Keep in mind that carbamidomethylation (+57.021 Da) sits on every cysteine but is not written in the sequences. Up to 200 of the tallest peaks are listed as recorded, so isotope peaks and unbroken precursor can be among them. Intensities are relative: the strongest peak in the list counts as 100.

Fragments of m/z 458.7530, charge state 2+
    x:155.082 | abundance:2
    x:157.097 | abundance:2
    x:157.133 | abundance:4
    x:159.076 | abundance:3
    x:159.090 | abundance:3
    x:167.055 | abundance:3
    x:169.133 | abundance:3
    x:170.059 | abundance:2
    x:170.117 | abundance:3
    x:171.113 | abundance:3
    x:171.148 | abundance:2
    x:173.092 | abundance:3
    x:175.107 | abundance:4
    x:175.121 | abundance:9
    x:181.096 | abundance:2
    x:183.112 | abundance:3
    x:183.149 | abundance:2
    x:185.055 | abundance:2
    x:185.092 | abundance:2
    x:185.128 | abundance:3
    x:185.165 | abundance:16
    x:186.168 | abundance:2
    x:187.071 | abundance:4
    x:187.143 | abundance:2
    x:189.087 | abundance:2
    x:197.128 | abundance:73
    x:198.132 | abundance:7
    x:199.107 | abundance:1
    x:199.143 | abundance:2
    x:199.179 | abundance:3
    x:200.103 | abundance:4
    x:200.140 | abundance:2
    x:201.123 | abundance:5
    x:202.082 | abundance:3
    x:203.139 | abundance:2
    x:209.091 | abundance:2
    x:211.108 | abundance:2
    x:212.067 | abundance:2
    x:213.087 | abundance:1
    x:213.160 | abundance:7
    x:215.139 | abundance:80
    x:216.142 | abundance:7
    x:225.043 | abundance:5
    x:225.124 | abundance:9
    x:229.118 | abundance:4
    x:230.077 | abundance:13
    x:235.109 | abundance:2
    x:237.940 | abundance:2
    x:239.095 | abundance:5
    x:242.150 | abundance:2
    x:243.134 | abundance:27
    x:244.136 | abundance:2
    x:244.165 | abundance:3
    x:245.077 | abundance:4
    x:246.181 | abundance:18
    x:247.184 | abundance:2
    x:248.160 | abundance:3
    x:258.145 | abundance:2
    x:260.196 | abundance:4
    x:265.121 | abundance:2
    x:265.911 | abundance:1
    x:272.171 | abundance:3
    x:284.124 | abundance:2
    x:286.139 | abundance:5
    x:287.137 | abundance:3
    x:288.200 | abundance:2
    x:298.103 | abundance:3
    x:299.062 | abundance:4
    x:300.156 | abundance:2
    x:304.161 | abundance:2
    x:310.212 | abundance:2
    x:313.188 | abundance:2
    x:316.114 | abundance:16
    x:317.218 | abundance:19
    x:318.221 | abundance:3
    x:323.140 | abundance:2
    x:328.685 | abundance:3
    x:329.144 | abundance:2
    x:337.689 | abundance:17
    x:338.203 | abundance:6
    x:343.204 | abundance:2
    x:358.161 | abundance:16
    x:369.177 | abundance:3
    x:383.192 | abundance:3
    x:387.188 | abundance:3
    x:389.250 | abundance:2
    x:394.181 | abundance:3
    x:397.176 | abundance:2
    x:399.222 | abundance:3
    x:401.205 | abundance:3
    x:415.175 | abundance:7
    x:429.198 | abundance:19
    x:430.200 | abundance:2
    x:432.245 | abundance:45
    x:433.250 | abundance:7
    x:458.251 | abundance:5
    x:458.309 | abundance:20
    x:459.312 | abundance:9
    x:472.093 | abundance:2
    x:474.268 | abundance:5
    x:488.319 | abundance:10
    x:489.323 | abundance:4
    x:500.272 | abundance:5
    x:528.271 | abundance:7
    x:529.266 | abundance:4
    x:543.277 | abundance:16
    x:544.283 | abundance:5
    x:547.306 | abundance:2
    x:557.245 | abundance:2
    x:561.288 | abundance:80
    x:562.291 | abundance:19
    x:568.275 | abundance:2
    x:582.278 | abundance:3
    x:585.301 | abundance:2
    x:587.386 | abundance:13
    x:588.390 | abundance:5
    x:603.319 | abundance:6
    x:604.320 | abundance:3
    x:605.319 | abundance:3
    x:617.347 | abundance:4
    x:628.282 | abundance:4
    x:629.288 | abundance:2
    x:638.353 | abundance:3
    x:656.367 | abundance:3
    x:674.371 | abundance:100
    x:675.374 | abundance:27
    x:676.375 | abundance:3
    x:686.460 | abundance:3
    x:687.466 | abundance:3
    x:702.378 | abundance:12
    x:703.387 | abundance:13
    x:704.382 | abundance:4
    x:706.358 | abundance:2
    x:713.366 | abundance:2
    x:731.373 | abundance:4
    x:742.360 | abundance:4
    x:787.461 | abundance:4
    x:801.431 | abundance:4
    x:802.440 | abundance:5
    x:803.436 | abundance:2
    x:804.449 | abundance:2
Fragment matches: int DA-CO at 159.076; int AV at 171.113; int DA at 187.071; a2 at 215.139; a2+i at 216.142; b2-H2O at 225.124; b2 at 243.134; b2+i at 244.136; int ED at 245.077; y2 at 246.181; y2+i at 247.184; int DAV at 286.139; int EDA-H2O at 298.103; int EDA at 316.114; y3 at 317.218; y3+i at 318.221; y6-H2O^2 at 328.685; y6^2 at 337.689; int LED at 358.161; int LEDA at 429.198; int LEDA+i at 430.200; y4 at 432.245; y4+i at 433.250; y5-H2O at 543.277; y5-H2O+i at 544.283; y5 at 561.288; y5+i at 562.291; b5-H2O at 582.278; y6-H2O at 656.367; y6 at 674.371; y6+i at 675.374; y6+2i at 676.375; y7 at 787.461
First choice: EILEDAVK - 0.99
Formula: C40H69N9O15; Explained intensity: 54%; Cleavages seen: 6 of 7; Species: Aquifex aeolicus
Likely also present: DNVVVTIR, charge 2, m/z 458.27; its peaks: y1 at 175.121; b2 at 230.077; b3 at 329.144; y3 at 389.250; y4 at 488.319; y5 at 587.386; y6 at 686.460

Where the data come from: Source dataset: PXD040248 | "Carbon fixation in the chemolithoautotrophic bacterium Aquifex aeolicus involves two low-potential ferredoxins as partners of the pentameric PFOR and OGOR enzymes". Material from Aquifex aeolicus was analysed. Proteins were subjected to digestion with trypsin. Spectra from Q Exactive, fragmentation method HCD.